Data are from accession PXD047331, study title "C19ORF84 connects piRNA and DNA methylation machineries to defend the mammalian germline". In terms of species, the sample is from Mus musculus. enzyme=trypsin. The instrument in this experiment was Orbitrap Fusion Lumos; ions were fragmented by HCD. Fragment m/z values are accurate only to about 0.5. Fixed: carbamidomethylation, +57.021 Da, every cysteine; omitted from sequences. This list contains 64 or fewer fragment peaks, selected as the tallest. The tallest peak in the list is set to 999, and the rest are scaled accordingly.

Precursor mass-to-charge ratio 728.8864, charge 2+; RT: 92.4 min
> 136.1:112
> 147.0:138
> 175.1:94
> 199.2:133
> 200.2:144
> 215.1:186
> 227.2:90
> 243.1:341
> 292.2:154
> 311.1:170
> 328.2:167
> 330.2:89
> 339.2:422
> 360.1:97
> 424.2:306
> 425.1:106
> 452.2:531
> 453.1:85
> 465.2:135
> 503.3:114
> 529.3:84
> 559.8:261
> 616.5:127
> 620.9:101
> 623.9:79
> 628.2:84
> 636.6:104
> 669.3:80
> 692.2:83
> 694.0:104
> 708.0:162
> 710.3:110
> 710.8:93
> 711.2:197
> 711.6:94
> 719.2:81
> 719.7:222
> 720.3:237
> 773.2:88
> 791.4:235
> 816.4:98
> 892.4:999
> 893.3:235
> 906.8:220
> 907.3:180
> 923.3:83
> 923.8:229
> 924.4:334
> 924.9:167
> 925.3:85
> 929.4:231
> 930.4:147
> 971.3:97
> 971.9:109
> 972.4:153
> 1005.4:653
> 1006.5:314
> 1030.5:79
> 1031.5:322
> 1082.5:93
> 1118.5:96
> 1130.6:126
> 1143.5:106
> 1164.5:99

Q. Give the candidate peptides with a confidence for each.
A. (-17.03)-QNIIITTEEEKR (0.98)

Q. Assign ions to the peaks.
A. 175.1 [y1], 311.1 [a3], 339.2 [b3], 424.2 [a4], 452.2 [b4], 453.1 [b4 iso1], 503.3 [y8++], 559.8 [y9++], 616.5 [y10++], 791.4 [y6], 892.4 [y7], 893.3 [y7 iso1], 1005.4 [y8], 1006.5 [y8 iso1], 1118.5 [y9]

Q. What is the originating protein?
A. RNA helicase (Ddx43, D3Z6P9), residues 461 to 472.

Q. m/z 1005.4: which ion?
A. The peak at m/z 1005.4 is assigned to y8, which represents the last 8 residues (ITTEEEKR), charge 1+.

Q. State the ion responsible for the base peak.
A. The peak at m/z 892.4 is y7: the last 7 residues (TTEEEKR), charge 1+.

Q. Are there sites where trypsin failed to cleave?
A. 1 missed, following K11.